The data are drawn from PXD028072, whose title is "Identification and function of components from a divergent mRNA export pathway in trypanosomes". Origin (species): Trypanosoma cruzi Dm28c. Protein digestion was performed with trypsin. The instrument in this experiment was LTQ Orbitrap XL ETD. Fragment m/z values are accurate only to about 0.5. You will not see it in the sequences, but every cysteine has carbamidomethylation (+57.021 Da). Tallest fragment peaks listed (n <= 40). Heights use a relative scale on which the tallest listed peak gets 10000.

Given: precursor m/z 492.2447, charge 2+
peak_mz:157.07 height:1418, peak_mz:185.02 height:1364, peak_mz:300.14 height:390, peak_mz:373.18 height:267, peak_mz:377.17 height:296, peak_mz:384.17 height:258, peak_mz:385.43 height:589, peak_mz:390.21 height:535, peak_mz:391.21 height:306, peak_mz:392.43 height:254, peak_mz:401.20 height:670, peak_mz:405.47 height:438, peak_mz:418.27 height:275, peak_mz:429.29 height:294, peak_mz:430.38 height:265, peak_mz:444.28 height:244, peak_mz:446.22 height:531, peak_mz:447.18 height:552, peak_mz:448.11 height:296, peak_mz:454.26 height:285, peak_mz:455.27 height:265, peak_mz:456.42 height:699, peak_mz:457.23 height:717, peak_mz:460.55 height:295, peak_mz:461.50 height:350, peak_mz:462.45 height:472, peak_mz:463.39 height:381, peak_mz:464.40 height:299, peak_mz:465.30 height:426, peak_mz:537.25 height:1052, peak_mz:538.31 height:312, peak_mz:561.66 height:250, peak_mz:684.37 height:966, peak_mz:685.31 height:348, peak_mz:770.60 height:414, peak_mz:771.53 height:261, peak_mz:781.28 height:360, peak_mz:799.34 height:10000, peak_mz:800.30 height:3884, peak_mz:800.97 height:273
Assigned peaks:
a2 157.07
b2 185.02
b3 300.14
y3-17 373.18
y3 390.21
b4-18 429.29
b4 447.18
y4 537.25
y4 M+1 538.31
y5 684.37
y5 M+1 685.31
y6-18 781.28
y6 799.34
y6 M+1 800.30
Proposed peptide: AIS[+27.9949]FFNEK - high
Mods: formylation on S3 | Formula: C46H66N10O14 | Monoisotopic mass: 982.4760 Da | Explained intensity: 69% | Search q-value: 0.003 | Protein match: Probable eukaryotic initiation factor 4A (TCDM_00483, V5BS80) | Species: Trypanosoma cruzi | Order not fixed by the main ion series: A1-I2, N6-K8